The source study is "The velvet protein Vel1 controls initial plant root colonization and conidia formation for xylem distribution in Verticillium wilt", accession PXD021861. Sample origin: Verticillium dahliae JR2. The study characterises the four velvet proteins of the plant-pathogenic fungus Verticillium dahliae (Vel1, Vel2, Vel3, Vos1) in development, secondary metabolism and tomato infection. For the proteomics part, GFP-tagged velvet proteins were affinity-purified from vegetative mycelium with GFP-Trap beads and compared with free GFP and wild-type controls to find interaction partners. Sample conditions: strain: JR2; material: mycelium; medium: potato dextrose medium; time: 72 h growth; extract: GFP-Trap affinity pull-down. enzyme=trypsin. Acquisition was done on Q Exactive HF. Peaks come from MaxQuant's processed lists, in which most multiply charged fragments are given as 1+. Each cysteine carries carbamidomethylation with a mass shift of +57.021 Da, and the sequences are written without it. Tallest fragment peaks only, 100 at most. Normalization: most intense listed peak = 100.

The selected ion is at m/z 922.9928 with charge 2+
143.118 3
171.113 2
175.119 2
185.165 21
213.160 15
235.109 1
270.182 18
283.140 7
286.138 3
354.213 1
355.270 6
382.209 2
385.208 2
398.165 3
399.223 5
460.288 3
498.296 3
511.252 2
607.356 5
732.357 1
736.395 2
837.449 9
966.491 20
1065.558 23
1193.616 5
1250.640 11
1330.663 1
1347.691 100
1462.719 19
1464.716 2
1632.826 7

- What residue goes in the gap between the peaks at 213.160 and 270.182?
  For a gap of 57.022, the match is glycine (G), with residue mass 57.021.

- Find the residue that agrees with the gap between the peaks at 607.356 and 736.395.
  A difference of 129.039 is observed; it matches glutamate (E), residue mass 129.043.

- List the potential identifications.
  VIGIDPGQVETEFSVVR
Posterior probability: 0.99

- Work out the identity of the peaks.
  175.119 y1 | 460.288 y4 | 607.356 y5 | 736.395 y6 | 837.449 y7 | 966.491 y8 | 1065.558 y9 | 1193.616 y10 | 1250.640 y11 | 1347.691 y12 | 1462.719 y13 | 1632.826 y15 | 213.160 b2 | 270.182 b3 | 498.296 b5 | 1330.663 y12-NH3 | 185.165 a2 | 143.118 int. IG-CO | 171.113 int. IG | 235.109 int. FS | 283.140 int. PGQ | 286.138 int. GID | 382.209 int. PGQV | 398.165 int. DPGQ | 399.223 int. IGID | 511.252 int. PGQVE

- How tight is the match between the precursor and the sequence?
  +1.7 ppm, based on a calculated m/z of 922.9913.

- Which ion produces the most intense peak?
  The m/z 1347.691 peak is y12, meaning the last 12 residues (PGQVETEFSVVR), charge 1+.

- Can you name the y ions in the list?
  y1, y4, y5, y6, y7, y8, y9, y10, y11, y12, y13 and y15.